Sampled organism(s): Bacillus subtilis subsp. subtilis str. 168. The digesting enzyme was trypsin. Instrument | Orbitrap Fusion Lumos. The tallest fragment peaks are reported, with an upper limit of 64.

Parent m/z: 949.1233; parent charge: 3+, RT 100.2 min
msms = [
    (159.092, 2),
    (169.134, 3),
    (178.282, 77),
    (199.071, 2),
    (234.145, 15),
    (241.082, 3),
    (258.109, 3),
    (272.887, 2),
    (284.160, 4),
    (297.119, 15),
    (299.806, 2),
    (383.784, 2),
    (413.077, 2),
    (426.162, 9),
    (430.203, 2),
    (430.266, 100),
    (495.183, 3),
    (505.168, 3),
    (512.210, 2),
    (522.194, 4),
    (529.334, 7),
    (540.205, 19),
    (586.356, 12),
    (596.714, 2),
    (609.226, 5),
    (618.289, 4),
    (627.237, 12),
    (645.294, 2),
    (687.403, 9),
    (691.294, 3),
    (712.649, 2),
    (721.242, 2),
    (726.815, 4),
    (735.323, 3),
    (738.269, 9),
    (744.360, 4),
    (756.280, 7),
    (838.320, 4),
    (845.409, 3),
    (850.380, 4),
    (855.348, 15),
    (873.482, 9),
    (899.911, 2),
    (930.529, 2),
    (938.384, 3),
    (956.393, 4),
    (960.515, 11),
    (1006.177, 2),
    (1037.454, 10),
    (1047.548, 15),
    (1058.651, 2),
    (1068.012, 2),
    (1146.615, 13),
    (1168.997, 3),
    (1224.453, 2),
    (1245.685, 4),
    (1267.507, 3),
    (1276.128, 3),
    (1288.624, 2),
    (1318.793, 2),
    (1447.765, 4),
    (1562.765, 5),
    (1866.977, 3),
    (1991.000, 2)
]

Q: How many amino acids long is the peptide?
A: 27 amino acid residues.

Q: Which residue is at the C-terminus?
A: Lysine [K].

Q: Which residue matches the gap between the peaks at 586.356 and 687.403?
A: For a gap of 101.047, the match is threonine (T), with residue mass 101.048.

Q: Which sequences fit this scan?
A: {"[Gln->pyro-Glu]-QGQENSEVTVDDIAMVVSSWTGVPVSK": "secure, 99%"}

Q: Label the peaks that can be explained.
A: 159.092 = immonium W | 234.145 = y2 | 258.109 = int(QE) | 284.160 = int(PVS) | 297.119 = b3 | 426.162 = b4 | 430.266 = y4 | 512.210 = a5 | 522.194 = b5-H2O | 529.334 = y5 | 540.205 = b5 | 586.356 = y6 | 609.226 = b6-H2O | 627.237 = b6 | 687.403 = y7 | 738.269 = b7-H2O | 756.280 = b7 | 838.320 = b8-NH3 | 855.348 = b8 | 873.482 = y8 | 938.384 = b9-H2O | 956.393 = b9 | 960.515 = y9 | 1037.454 = b10-H2O | 1047.548 = y10 | 1146.615 = y11 | 1245.685 = y12 | 1267.507 = b12-H2O | 1447.765 = y14 | 1991.000 = y19

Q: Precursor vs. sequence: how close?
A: -0.2 ppm, based on a calculated m/z of 949.1235.

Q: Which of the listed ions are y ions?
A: y2, y4, y5, y6, y7, y8, y9, y10, y11, y12, y14 and y19.

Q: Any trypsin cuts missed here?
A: There are none.